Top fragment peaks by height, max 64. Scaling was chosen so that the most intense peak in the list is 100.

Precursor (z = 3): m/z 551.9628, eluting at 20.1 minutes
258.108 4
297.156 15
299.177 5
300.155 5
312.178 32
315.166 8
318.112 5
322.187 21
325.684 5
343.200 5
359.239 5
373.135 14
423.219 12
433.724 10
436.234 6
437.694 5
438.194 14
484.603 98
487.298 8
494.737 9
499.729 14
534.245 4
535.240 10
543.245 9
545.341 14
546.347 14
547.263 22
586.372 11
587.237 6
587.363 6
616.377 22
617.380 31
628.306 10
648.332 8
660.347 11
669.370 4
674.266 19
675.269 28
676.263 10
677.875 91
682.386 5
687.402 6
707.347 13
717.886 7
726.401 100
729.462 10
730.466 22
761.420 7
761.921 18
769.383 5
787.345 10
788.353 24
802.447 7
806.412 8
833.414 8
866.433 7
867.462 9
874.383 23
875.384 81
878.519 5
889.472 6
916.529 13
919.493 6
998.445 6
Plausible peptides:
1) MAPPLRADTDVQALR [0.99]
Elemental formula: C70H120N22O22S | Monoisotopic mass: 1652.8668 Da | Intensity explained: 35% | Cleavages seen: 7 of 14 | Source protein: Dihydroorotase (pyrC, A0A7Y4IDD4) | Precursor neutral mass: 1652.867 Da | Order taken from the database: P4-D8, T9-D10, A13-R15
Peak identities:
258.108 4 unassigned
297.156 15 unassigned
299.177 5 unassigned
300.155 5 unassigned
312.178 32 unassigned
315.166 8 unassigned
318.112 5 unassigned
322.187 21 unassigned
325.684 5 unassigned
343.200 5 unassigned
359.239 5 y3
373.135 14 unassigned
423.219 12 unassigned
433.724 10 unassigned
436.234 6 unassigned
437.694 5 unassigned
438.194 14 unassigned
484.603 98 y13+++
487.298 8 y4
494.737 9 unassigned
499.729 14 unassigned
534.245 4 unassigned
535.240 10 unassigned
543.245 9 unassigned
545.341 14 unassigned
546.347 14 unassigned
547.263 22 unassigned
586.372 11 y5
587.237 6 unassigned
587.363 6 unassigned
616.377 22 unassigned
617.380 31 unassigned
628.306 10 unassigned
648.332 8 b12++
660.347 11 unassigned
669.370 4 y12-NH3++
674.266 19 unassigned
675.269 28 unassigned
676.263 10 unassigned
677.875 91 y12++
682.386 5 unassigned
687.402 6 unassigned
707.347 13 unassigned
717.886 7 y13-NH3++
726.401 100 y13++
729.462 10 unassigned
730.466 22 unassigned
761.420 7 unassigned
761.921 18 y14++
769.383 5 unassigned
787.345 10 unassigned
788.353 24 unassigned
802.447 7 y7
806.412 8 unassigned
833.414 8 unassigned
866.433 7 unassigned
867.462 9 unassigned
874.383 23 unassigned
875.384 81 unassigned
878.519 5 unassigned
889.472 6 unassigned
916.529 13 unassigned
919.493 6 unassigned
998.445 6 unassigned
Another precursor seems to contribute: DAGEIAGLTVR, 2+, precursor 551.30. Ions: b4 373.135, y5 545.341, y6 616.377, y7 729.462

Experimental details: The specimen is from Myxococcus xanthus. Cells with biotin 100 µM and cephalexin 35 µg/ml for 4 h; RIPA lysis, streptavidin bead enrichment, on-bead trypsin digest, C18 desalting; nanoLC C18 40 min gradient, Orbitrap Exploris 480, data-dependent acquisition. The sample: material: cells; treatment: biotin 100 µM and cephalexin 35 µg/ml; time: 4 h; medium: 1% CTT liquid medium; extract: streptavidin enrichment of biotinylated proteins, on-bead tryptic digest. Digestion was done with trypsin. MS2 spectra: HCD, acquired on Orbitrap Exploris 480.